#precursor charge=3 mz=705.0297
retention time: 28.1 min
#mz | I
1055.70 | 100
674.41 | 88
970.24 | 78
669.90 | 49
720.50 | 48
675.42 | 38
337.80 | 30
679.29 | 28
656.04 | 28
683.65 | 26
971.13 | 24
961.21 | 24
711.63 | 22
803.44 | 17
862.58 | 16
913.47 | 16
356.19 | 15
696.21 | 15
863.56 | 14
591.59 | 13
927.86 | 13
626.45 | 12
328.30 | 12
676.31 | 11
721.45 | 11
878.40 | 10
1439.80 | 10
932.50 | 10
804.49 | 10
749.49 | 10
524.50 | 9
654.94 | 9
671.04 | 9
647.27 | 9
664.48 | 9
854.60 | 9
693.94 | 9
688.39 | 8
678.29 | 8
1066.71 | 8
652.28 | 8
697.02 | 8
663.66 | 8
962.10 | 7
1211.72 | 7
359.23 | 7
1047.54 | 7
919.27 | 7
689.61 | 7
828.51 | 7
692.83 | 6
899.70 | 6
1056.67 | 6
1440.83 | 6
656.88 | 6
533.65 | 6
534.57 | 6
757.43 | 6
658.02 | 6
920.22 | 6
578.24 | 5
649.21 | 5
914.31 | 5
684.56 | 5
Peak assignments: 359.23 -> y3 +AIR, 674.41 -> y6 +PAM[Oxidation], 337.80 -> y6++, 803.44 -> y7 +E, 932.50 -> y8 +E, 1047.54 -> y9 +D, 524.50 -> y9++, 626.45 -> y11++ +GF, 749.49 -> b7, 862.58 -> b8 +I, 1066.71 -> b10 +GF, 591.59 -> b11++ +D, 656.04 -> b12++ +E, 1439.80 -> b13 +E, 720.50 -> b13++, 878.40 -> b16++ +PAM[Oxidation], 913.47 -> b17++ +A, 970.24 -> b18++ +I, 711.63 -> b13-H2O++, 961.21 -> b18-H2O++, 675.42 -> y6 M+1, 1440.83 -> b13 M+1
Ranking:
  VLHAQTVIGFDEEPAM[Oxidation]AIR (99%)
Mods: oxidation on M16; Monoisotopic mass: 2112.0674 Da; Source protein: Phosphate acyltransferase (plsX, A0ABT5UUI9); Taxon: Eubacterium limosum

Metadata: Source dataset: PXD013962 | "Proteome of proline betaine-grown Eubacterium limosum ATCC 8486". The material is from Eubacterium limosum. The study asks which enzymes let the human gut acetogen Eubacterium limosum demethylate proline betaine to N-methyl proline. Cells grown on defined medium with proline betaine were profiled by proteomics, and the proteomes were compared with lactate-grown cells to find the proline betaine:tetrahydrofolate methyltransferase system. Experimental condition: strain: ATCC 8486; material: cells; medium: defined medium with 50 mM proline betaine; treatment: growth substrate proline betaine. Proteolysis: trypsin. The mass spectrometer was Orbitrap Fusion. Fragments were measured at unit resolution, so match them within 0.5 m/z.